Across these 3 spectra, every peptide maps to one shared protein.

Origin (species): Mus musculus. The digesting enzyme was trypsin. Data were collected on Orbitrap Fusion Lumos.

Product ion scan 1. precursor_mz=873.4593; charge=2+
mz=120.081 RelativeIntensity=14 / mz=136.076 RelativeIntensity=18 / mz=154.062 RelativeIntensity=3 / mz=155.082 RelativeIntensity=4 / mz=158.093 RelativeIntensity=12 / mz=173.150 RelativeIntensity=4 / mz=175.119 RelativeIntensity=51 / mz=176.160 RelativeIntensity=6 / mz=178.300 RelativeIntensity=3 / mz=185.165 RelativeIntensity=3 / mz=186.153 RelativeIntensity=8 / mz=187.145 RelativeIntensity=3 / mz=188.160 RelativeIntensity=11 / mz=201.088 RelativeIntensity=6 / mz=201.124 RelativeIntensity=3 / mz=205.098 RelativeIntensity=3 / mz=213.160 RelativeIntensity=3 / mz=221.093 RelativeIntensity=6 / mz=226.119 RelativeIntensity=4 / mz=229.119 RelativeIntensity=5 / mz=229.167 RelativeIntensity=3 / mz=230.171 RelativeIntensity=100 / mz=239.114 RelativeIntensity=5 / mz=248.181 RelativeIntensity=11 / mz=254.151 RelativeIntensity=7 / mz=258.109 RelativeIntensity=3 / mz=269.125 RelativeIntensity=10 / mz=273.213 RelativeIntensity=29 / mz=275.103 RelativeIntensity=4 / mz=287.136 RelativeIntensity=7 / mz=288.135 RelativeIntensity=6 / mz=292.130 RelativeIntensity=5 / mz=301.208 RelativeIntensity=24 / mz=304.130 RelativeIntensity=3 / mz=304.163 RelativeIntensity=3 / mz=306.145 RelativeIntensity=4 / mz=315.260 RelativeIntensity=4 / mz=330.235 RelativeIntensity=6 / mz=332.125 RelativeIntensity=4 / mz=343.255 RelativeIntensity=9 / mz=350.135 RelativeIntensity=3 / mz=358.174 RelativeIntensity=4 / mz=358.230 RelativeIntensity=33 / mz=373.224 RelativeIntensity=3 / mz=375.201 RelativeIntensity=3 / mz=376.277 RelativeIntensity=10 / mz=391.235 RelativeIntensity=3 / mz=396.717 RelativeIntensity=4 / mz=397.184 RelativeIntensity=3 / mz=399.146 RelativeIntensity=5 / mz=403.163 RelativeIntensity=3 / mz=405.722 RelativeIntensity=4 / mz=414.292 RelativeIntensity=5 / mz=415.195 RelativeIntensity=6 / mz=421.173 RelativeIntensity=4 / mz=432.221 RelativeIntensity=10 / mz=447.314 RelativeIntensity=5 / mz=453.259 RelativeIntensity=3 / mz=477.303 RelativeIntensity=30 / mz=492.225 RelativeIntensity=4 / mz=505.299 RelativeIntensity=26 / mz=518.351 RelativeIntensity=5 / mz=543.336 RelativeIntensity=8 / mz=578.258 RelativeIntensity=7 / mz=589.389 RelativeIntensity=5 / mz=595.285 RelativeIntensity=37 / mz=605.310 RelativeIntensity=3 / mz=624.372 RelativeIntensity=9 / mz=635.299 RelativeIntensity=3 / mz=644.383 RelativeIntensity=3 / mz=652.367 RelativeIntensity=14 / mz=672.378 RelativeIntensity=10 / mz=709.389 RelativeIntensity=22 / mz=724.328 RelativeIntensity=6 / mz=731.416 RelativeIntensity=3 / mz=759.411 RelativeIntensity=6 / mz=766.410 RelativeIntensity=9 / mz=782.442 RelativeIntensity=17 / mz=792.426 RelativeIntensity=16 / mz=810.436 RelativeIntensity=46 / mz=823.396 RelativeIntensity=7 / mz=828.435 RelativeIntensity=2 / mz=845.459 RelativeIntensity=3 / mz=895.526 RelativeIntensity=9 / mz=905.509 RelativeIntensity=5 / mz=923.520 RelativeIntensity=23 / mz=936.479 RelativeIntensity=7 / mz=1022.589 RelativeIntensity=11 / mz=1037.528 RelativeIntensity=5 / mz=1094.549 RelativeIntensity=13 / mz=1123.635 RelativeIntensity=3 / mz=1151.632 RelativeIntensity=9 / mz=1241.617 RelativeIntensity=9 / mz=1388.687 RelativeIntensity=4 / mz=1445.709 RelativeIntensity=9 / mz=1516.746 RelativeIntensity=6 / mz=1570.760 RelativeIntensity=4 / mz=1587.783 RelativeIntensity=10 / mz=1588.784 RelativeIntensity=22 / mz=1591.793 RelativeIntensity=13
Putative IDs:
  (+229.16)-AGFFGTIVEYGAER (confident, 99%)
Peak assignments: imm(F) (120.081); imm(Y) (136.076); y(1)-NH3 (158.093); y(1) (175.119); int(IV-CO) (185.165); int(AE) (201.088); int(VE-CO) (201.124); int(GF) (205.098); int(IV) (213.160); int(YG) (221.093); int(VE) (229.119); whole tag (230.171); int(GAE) (258.109); a(1) (273.213); y(2)-NH3 (287.136); int(FGT-H2O) (288.135); int(YGA) (292.130); b(1) (301.208); y(2) (304.163); int(FGT) (306.145); a(2) (330.235); int(EYG-H2O) (332.125); int(EYG) (350.135); y(3)-NH3 (358.174); b(2) (358.230); y(3) (375.201); y(4)-NH3 (415.195); int(EYGA) (421.173); y(4) (432.221); a(3) (477.303); b(3) (505.299); y(5)-NH3 (578.258); y(5) (595.285); a(4) (624.372); b(4) (652.367); b(5) (709.389); y(6) (724.328); a(6) (782.442); b(6)-H2O (792.426); b(6) (810.436); y(7) (823.396); a(7) (895.526); b(7)-H2O (905.509); b(7) (923.520); y(8) (936.479); b(8) (1022.589); y(9) (1037.528); y(10) (1094.549); a(9) (1123.635); b(9) (1151.632); y(11) (1241.617); y(12) (1388.687); y(13) (1445.709)

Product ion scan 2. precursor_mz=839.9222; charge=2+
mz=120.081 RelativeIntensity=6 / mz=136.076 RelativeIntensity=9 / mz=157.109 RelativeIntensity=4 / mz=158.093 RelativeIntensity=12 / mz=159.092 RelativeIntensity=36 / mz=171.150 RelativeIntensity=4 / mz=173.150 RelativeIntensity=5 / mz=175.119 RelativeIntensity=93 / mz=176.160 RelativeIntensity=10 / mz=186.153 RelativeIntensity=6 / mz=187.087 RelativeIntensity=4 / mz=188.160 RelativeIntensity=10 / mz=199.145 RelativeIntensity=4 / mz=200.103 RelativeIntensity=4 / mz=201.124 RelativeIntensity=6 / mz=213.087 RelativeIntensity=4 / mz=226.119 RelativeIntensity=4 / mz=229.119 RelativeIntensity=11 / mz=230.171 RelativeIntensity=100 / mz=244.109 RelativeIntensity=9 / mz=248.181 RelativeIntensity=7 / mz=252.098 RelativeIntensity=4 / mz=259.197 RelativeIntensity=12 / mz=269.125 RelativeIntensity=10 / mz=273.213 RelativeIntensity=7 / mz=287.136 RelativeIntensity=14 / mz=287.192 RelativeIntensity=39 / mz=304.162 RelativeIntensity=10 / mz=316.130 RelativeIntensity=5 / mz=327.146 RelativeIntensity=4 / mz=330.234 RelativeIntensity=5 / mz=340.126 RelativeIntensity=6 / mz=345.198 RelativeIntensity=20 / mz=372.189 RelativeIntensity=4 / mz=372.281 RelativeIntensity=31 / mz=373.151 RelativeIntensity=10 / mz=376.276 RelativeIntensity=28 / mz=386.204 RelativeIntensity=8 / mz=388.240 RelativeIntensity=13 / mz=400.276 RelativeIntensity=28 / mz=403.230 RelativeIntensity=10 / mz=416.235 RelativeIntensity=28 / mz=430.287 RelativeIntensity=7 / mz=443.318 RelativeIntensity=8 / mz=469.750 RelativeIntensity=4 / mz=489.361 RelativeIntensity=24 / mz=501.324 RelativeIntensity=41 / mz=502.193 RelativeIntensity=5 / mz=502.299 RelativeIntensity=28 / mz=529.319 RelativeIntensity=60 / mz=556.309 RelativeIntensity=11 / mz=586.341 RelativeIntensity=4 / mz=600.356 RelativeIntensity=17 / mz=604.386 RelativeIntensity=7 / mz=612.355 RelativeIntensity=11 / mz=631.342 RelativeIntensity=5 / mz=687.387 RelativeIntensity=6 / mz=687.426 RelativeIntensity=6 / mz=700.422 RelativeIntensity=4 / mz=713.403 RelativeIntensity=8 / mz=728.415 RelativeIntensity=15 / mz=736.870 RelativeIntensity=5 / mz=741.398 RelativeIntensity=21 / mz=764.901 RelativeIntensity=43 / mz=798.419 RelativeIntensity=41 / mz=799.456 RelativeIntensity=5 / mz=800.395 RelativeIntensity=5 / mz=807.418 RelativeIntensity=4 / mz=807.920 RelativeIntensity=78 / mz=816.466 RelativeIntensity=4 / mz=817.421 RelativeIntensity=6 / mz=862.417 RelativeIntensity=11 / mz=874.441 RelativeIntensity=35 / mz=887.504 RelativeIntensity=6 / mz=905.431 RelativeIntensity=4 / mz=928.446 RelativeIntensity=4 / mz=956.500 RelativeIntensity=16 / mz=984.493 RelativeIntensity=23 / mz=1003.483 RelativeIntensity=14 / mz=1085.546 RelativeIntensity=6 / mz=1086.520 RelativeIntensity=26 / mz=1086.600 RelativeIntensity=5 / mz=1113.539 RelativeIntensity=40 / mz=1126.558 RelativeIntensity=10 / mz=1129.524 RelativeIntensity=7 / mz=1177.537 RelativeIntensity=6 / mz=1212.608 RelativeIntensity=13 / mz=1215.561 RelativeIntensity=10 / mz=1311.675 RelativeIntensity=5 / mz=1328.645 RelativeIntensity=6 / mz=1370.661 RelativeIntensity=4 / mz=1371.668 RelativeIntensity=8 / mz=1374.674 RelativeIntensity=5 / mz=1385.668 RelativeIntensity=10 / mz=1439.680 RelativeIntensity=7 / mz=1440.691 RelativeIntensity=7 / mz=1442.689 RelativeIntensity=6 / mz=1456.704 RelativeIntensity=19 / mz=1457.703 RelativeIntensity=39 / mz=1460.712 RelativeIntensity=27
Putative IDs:
  (+229.16)-GLEM(+15.99)EGWEVVER (confident, 99%)
Peak assignments: y(1)-H2O (157.109); y(1)-NH3 (158.093); imm(W) (159.092); y(1) (175.119); whole tag (230.171); a(1) (259.197); y(2)-NH3 (287.136); b(1) (287.192); y(2) (304.162); a(2) (372.281); int(EGW) (373.151); y(3)-NH3 (386.204); b(2) (400.276); y(3) (403.230); a(3) (501.324); int(EGWE) (502.193); y(4) (502.299); b(3) (529.319); b(4)-CH4SO (612.355); y(5) (631.342); b(5)-CH4SO (741.398); b(6)-CH4SO (798.419); y(6)-NH3 (800.395); parent-CH4SO++ (807.920); y(6) (817.421); b(6) (862.417); y(7) (874.441); y(8) (1003.483); y(9)-CH4SO (1086.520); b(8)-CH4SO (1113.539); b(8) (1177.537); b(9)-CH4SO (1212.608); y(10)-CH4SO (1215.561); b(10)-CH4SO (1311.675); y(11)-CH4SO (1328.645)

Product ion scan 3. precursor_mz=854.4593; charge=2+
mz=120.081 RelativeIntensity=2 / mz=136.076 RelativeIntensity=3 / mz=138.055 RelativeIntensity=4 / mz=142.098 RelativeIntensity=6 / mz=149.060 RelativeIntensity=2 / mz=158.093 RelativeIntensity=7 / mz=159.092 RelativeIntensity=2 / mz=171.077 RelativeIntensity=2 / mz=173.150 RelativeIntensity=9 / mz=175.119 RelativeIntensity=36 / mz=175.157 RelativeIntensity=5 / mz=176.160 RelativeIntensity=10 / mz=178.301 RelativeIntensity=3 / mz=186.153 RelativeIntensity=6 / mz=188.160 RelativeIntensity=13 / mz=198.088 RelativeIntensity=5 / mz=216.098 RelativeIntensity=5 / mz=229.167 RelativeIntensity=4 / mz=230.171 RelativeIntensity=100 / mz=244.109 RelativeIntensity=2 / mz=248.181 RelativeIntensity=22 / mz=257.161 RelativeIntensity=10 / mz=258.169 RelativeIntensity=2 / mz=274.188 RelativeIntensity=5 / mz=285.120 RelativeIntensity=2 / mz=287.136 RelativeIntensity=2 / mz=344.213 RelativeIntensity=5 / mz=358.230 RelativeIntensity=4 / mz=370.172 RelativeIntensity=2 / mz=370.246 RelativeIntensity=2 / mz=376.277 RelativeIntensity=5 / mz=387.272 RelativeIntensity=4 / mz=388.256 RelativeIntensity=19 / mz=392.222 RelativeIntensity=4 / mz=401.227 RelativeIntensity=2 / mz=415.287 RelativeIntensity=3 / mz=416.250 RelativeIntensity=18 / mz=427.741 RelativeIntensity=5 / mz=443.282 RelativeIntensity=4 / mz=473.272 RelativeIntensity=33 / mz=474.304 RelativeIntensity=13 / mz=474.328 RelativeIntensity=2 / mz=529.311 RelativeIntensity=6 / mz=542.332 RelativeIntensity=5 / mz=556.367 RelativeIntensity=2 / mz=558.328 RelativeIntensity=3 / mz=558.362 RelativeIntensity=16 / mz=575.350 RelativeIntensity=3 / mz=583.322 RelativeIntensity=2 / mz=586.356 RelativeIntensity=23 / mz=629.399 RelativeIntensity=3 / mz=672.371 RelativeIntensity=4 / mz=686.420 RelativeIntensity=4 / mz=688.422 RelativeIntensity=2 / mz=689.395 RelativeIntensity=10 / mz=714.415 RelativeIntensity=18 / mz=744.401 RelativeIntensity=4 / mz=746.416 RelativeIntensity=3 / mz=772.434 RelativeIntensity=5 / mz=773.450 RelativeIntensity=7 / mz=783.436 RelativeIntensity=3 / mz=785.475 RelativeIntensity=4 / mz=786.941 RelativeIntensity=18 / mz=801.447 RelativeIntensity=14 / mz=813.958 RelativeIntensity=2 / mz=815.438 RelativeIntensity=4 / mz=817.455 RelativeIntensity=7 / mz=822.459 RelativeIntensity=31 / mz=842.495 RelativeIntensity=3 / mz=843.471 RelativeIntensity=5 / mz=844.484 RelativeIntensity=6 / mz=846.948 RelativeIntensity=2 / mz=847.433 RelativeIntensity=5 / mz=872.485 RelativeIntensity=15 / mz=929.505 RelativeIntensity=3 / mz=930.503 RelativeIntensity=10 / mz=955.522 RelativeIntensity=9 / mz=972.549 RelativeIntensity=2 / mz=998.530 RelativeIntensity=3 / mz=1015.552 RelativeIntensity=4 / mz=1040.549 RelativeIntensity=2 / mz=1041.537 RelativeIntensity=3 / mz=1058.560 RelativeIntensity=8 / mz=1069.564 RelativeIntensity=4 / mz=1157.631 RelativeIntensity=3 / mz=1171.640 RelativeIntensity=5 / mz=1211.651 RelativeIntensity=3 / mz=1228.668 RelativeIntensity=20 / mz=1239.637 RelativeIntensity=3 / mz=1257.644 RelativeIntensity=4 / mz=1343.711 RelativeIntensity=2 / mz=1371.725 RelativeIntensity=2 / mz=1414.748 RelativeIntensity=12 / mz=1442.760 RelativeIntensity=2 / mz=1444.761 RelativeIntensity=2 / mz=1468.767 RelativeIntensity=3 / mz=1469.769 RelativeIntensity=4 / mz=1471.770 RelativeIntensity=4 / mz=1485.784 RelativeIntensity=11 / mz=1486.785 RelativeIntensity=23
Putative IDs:
  (+229.16)-WGIQSAM(+15.99)NTSIVR (confident, 99%)
Peak assignments: y(1)-NH3 (158.093); imm(W) (159.092); y(1) (175.119); whole tag (230.171); y(2)-NH3 (257.161); y(2) (274.188); int(QSA) (287.136); y(3)-NH3 (370.246); y(3) (387.272); a(1) (388.256); b(1) (416.250); b(2) (473.272); y(4) (474.304); y(5)-NH3 (558.328); a(3) (558.362); y(5) (575.350); b(3) (586.356); y(6)-NH3 (672.371); a(4) (686.420); y(6) (689.395); b(4) (714.415); y(7)-CH4SO (772.434); a(5) (773.450); b(5)-H2O (783.436); b(5) (801.447); parent-CH4SO++ (822.459); y(8)-CH4SO (843.471); a(6) (844.484); b(6) (872.485); y(9)-CH4SO (930.503); b(7)-CH4SO (955.522); y(10)-CH4SO (1058.560); b(8)-CH4SO (1069.564); y(11)-CH4SO (1171.640); y(12)-CH4SO (1228.668); b(10)-CH4SO (1257.644)
Apparently also in the isolation window: (+229.16)-NVLM(+15.99)YGPPGTGK(+229.16) (2+, m/z 854.48): y(1) (376.277); b(2) (443.282); b(3) (556.367); y(5) (688.422); y(6) (785.475); y(7) (842.495)

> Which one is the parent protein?
DnaJ homolog subfamily C member 11 (Dnajc11, Q5U458).

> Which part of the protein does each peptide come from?
GLEMEGWEVVER (85-96), WGIQSAMNTSIVR (274-286), AGFFGTIVEYGAER (328-341).

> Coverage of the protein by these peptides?
39 of 559 residues (7%).